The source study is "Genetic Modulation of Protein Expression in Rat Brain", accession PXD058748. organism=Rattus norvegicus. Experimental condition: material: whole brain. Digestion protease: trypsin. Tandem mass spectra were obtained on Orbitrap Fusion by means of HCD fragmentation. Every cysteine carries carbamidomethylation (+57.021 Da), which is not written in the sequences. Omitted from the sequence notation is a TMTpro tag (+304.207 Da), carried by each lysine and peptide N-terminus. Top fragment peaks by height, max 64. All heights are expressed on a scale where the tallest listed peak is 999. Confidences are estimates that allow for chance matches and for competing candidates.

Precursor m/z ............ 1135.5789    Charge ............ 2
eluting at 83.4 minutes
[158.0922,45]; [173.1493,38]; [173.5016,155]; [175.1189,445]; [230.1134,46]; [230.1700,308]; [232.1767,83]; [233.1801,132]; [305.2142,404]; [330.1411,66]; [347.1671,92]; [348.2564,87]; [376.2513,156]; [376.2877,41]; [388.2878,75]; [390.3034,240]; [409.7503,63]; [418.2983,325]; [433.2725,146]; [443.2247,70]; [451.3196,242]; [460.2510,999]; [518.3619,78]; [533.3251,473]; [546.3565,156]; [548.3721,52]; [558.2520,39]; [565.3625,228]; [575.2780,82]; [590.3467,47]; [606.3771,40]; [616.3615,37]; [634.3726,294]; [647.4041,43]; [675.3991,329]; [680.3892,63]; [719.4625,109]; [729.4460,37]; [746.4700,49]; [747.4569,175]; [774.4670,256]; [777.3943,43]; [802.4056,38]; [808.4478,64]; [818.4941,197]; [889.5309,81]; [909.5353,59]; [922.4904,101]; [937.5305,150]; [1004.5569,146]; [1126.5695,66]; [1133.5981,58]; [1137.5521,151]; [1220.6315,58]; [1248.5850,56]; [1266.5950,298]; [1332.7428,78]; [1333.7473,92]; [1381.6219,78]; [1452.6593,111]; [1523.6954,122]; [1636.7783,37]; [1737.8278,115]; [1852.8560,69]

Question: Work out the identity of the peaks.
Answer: y1 +R at 175.1189; y3 +GD at 347.1671; y4 +I at 460.2510; y5 +D at 575.2780; y7 +QV at 802.4056; y10 +SFT at 1137.5521; y11 +E at 1266.5950; y12 +D at 1381.6219; y13 +A at 1452.6593; y14 +A at 1523.6954; y15 +I at 1636.7783; y16 +T at 1737.8278; y17 +D at 1852.8560; b1 +I at 418.2983; b2 +D at 533.3251; b3 +T at 634.3726; b4 +I at 747.4569; b5 +A at 818.4941; b6 +A at 889.5309; b7 +D at 1004.5569; b8 +E at 1133.5981; b9 +S at 1220.6315; y1-NH3 at 158.0922; y3-NH3 at 330.1411; y4-NH3 at 443.2247; y5-NH3 at 558.2520; y11-H2O at 1248.5850; b3-H2O at 616.3615; b4-H2O at 729.4460; a1 at 390.3034; a3 at 606.3771; a4 at 719.4625; prec-H2O^2 at 1126.5695; TQ internal at 230.1134; cleaved tag at 305.2142

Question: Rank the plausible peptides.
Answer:
1) IDTIAADESFTQVDIGDR, very high

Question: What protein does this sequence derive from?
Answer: receptor protein-tyrosine kinase (Epha4, D3ZZK3), residues 145 to 162.

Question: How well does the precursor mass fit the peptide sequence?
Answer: The theoretical m/z is 1135.5772, which gives an error of +1.5 ppm.